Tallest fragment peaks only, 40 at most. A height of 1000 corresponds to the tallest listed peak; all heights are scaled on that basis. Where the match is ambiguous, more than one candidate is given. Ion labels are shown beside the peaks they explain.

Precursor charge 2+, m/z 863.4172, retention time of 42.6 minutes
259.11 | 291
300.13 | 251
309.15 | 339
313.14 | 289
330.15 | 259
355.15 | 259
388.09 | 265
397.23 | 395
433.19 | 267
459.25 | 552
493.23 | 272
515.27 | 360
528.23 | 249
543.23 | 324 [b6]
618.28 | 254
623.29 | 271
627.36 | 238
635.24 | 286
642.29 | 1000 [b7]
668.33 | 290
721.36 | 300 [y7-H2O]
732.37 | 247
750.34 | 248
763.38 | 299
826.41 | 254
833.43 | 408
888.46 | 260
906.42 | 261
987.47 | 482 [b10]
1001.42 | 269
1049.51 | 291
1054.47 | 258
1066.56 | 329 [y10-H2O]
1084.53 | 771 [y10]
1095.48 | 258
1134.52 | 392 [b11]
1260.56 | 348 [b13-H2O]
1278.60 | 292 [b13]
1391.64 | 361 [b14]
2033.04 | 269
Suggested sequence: GPAGEMVPTFFGSLTQS
Confidence: very likely, 90%
Alternatives: none
Mods: none
Calculated mass: 1724.8080 Da
Bonds covered: 6 of 16
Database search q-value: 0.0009
Order not shown by the fragments: G1-M6, P8-F10, G12-S13, T15-S17

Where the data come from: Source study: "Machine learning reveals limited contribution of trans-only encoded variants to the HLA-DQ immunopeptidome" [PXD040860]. Organism: Homo sapiens. Recorded for this sample: run type: fraction series; strain: IHW09013; material: HLA-homozygous B lymphoblastoid cells; medium: RPMI with 15% fetal bovine serum and sodium pyruvate; extract: HLA-DQ-bound peptides (SPVL3 antibody affinity eluate); fraction: RP-HPLC fraction 26. The workflow contained no protease digestion step. What were the spectra measured on? TripleTOF 5600.